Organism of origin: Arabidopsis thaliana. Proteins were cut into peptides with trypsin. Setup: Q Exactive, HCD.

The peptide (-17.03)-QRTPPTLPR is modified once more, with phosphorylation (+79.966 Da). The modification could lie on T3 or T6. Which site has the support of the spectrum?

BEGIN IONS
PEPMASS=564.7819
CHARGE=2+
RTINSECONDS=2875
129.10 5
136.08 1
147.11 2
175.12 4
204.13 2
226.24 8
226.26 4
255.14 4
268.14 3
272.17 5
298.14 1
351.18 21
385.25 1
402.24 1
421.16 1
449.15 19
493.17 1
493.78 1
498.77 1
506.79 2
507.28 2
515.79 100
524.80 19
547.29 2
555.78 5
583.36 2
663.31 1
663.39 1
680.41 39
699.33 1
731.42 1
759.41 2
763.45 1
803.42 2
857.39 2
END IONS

The observation of b3 at 449.15, y5 at 583.36 and y6 at 680.41 is consistent with T3 and inconsistent with T6. Result: site T3, (-17.03)-QRT(+79.97)PPTLPR.

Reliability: 99%
Matched peaks: y1 = 175.12 | y2-NH3 = 255.14 | b2 = 268.14 | y2 = 272.17 | b3-H3PO4 = 351.18 | y3 = 385.25 | a3 = 421.16 | b3 = 449.15 | precursor-H3PO4²⁺ = 515.79 | precursor-H2O²⁺ = 555.78 | y5 = 583.36 | y6-NH3 = 663.39 | y6 = 680.41 | b7-H3PO4 = 759.41 | y7-H3PO4 = 763.45 | b7 = 857.39